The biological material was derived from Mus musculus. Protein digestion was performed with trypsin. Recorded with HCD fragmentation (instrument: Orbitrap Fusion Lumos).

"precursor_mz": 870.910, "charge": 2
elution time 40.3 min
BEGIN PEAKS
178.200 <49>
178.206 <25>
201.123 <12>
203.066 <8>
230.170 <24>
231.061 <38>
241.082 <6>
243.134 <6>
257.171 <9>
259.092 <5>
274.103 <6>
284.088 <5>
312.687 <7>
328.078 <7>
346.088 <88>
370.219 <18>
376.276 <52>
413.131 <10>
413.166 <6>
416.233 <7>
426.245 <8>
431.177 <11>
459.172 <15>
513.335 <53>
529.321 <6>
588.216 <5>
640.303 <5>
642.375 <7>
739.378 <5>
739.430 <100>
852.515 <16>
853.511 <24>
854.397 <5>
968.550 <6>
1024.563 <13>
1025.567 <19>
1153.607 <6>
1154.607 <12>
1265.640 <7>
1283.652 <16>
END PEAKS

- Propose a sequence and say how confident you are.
  DDDIEEGDLPEHK(tmt) (prob. 0.99)

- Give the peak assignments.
  a2 203.07
cleaved tag 230.17
b2 231.06
internal EE-H2O 241.08
internal IE 243.13
internal EE 259.09
b3-H2O 328.08
b3 346.09
y1 376.28
a4 431.18
b4 459.17
y2 513.34
b5 588.22
y3 642.38
y4 739.43
y5 852.52
y7 1024.56
y8 1153.61

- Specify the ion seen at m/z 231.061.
  The peak at m/z 231.061 is assigned to b2, which represents the first 2 residues (DD), charge 1+.

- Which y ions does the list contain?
  y1, y2, y3, y4, y5, y7 and y8.